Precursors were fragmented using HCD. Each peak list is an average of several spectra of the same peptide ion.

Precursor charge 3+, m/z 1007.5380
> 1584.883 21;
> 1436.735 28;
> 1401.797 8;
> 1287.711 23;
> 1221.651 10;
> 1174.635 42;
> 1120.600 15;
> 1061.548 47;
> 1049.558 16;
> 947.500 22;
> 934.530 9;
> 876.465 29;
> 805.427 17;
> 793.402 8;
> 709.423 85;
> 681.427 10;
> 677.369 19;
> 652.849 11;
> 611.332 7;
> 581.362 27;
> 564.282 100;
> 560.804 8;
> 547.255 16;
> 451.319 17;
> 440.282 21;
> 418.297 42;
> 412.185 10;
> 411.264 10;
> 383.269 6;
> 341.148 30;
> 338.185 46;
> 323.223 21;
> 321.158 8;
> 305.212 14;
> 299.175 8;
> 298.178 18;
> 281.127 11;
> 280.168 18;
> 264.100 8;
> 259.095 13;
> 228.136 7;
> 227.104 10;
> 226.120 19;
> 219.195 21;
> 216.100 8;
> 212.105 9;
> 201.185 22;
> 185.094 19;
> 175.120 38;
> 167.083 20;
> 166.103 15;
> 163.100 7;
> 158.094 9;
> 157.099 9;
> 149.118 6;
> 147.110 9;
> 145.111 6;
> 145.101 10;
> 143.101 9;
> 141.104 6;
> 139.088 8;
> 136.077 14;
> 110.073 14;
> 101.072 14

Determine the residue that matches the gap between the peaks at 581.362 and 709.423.
Observed difference: 128.061. Matching residue: glutamine (Q). Residue mass: 128.059.

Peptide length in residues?
It contains 24 residues.

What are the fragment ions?
101.072	immonium Q
136.077	immonium Y
157.099	PS-28 internal
158.094	y(1)-17
167.083	PS-18 internal
175.120	y(1)
185.094	PS internal
212.105	NP internal
216.100	TN internal
226.120	QP internal
227.104	PE internal
228.136	LN internal
280.168	PSL-18 internal
298.178	PSL internal
299.175	LNA internal
305.212	cleaved tag
321.158	y(2)-17
338.185	y(2)
341.148	PQD internal
411.264	PSLI internal
412.185	PQDA internal
418.297	b(1)
547.255	y(4)-17
564.282	y(4)
581.362	b(2)
677.369	y(5)
681.427	a(3)
709.423	b(3)
805.427	y(6)
876.465	y(7)
934.530	b(5)
947.500	y(8)
1049.558	b(6)
1061.548	y(9)
1120.600	b(7)
1174.635	y(10)
1221.651	b(8)
1287.711	y(11)
1436.735	b(10)
1584.883	y(14)

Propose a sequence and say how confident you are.
[+304.2054]-LYQPQDATTNPSLILNAAQIPEYR [very strong]

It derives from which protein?
Transaldolase B (talB, P0A870), residues 26 to 49.

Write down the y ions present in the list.
y1, y2, y4, y5, y6, y7, y8, y9, y10, y11 and y14.

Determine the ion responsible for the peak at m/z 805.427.
The signal at m/z 805.427 is annotated y(6): the last 6 residues (QIPEYR), charge 1+.